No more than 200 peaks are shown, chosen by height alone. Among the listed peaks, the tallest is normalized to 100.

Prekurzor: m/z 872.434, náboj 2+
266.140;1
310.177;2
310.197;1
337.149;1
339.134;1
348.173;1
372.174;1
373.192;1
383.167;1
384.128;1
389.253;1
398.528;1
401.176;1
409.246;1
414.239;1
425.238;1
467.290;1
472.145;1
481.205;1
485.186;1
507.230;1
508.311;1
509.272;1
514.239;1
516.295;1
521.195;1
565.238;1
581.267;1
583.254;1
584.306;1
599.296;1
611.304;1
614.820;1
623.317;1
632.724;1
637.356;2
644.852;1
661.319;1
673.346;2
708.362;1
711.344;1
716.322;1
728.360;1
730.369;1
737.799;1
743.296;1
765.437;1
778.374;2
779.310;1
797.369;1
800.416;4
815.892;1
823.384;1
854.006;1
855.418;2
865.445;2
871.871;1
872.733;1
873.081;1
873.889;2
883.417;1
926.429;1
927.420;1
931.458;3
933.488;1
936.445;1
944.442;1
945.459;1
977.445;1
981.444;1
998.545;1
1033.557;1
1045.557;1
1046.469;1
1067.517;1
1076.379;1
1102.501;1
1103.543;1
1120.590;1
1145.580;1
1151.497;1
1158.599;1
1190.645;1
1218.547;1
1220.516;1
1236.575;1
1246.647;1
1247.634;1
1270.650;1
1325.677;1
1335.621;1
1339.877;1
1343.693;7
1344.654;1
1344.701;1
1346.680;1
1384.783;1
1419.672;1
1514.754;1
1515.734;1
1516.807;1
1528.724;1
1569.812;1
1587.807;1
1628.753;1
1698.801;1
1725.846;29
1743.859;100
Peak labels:
310.177 y2 +YK
409.246 y3 +V
508.311 y4 +V
637.356 y5 +E
800.416 y6 +Y
931.458 y7 +M
1145.580 y8 +K(+86.04)
1246.647 y9 +T
1343.693 y10 +P
1514.754 y12 +GN
401.176 b4
944.442 b8
1236.575 b10 +YE
1335.621 b11 +V
614.820 y9-H2O 2+
1325.677 y10-H2O
383.167 b4-H2O
481.205 b5-NH3
581.267 b6-H2O
926.429 b8-H2O
927.420 b8-NH3
1218.547 b10-H2O
1743.859 parent
1344.701 y10 13C
Match: QTGNPTK(+86.04)MYEVVYK, 0.40

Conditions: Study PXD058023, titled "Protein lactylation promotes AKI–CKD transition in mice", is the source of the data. The sample was sourced from Mus musculus. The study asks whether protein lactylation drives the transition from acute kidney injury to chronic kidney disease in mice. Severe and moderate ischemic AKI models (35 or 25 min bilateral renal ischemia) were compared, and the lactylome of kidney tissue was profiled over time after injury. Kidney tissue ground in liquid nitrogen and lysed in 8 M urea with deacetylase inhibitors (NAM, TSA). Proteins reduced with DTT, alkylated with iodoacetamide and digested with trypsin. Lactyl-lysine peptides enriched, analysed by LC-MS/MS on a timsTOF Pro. Experimental condition: material: kidney. Proteins were subjected to digestion with trypsin. Spectra from timsTOF Pro. Charge deconvolution was applied to those fragments whose charge was readable.